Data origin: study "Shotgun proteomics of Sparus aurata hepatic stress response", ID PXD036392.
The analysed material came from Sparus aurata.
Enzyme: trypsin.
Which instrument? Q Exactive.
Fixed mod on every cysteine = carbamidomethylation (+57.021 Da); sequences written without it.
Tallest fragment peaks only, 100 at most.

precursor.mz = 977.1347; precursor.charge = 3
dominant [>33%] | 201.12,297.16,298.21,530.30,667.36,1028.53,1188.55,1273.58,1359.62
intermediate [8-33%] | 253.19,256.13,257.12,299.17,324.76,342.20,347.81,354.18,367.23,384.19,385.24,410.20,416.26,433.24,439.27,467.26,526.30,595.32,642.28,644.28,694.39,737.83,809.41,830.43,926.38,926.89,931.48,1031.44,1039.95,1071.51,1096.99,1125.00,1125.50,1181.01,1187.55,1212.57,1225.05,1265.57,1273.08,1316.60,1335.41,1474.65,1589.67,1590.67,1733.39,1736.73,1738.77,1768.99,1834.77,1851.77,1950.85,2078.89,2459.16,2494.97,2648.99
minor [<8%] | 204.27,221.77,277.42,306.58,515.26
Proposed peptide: ALLSPAQGIQVDFDDGNCPTYHNQIR [very strong, 99%]
Calculated mass: 2928.3825 Da | Mass error: -0.1 ppm | Bond coverage: 17 of 25 | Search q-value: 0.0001 | Protein match: malate synthase (ugl, A0A671VCU3) | Observed mass: 2928.382 Da
Assignments: 201.12 is LS internal | 256.13 is SPA internal | 257.12 is AQG internal | 297.16 is PAQ internal | 298.21 is b3 | 299.17 is QGI internal | 354.18 is PAQG internal | 367.23 is b4-H2O | 384.19 is SPAQ internal | 385.24 is b4 | 416.26 is y3 | 467.26 is PAQGI internal | 530.30 is y4 | 595.32 is PAQGIQ internal | 667.36 is y5 | 737.83 is y12^2 | 830.43 is y6 | 926.38 is y15^2 | 926.89 is y15^2+i | 931.48 is y7 | 1028.53 is y8 | 1031.44 is y17-NH3^2 | 1039.95 is y17^2 | 1125.00 is y19^2 | 1125.50 is y19^2+i | 1188.55 is y9 | 1273.08 is y22^2 | 1273.58 is y22^2+i | 1316.60 is y23^2 | 1359.62 is y11 | 1474.65 is y12 | 1589.67 is y13 | 1590.67 is y13+i | 1736.73 is y14 | 1851.77 is y15 | 1950.85 is y16 | 2078.89 is y17